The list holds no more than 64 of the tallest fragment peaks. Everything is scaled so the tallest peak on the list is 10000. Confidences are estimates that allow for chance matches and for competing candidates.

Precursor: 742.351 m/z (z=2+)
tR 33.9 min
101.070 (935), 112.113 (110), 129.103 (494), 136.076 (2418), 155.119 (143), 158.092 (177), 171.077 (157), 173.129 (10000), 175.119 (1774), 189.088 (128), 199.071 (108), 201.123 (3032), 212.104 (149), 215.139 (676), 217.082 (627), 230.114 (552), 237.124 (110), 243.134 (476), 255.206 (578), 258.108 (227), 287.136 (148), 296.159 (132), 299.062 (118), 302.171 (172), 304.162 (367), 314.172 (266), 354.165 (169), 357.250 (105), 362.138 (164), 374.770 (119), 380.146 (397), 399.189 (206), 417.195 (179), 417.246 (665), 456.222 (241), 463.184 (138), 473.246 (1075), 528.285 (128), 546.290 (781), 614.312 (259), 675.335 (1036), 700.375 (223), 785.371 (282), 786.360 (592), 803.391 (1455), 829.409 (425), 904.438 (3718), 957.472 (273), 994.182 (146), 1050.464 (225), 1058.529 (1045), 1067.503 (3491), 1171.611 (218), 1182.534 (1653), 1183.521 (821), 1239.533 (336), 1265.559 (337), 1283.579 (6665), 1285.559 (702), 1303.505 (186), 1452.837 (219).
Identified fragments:
101.070 → imm(Q)
136.076 → imm(Y)
158.092 → y1-NH3
173.129 → a2
175.119 → y1
189.088 → int TD-CO
199.071 → int TD-H2O
201.123 → b2
212.104 → int TQ-H2O
217.082 → int TD
230.114 → int TQ
258.108 → int QE
287.136 → y2-NH3
302.171 → b3
304.162 → y2
362.138 → int TDY-H2O
380.146 → int TDY
399.189 → b4-H2O
417.195 → b4
417.246 → y3
528.285 → y4-H2O
546.290 → y4
675.335 → y5
786.360 → y6-NH3
803.391 → y6
904.438 → y7
1067.503 → y8
1182.534 → y9
1265.559 → y10-H2O
1283.579 → y10
Top candidate: TVTDYTQEEIER, probability 99%
Elemental formula: C62H98N16O26
Monoisotopic mass: 1482.6838 Da
Share of listed intensity explained: 80%
Backbone bonds with an ion: 10 of 11
Precursor neutral mass: 1482.687 Da
Residues whose order the peaks leave open: T1-V2
Likely also present: EIAITQEQVPSNR, 2+, precursor 742.89. Ions: b2 243.134, b3 314.172, y4 473.246, y6 700.375, y8 957.472, y9 1058.529, y10 1171.611

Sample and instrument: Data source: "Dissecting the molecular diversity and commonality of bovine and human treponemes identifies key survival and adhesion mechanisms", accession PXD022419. Experimental condition: organism: Treponema pedis; material: cell pellet. For digestion, trypsin was used. The mass spectrometer was Q Exactive.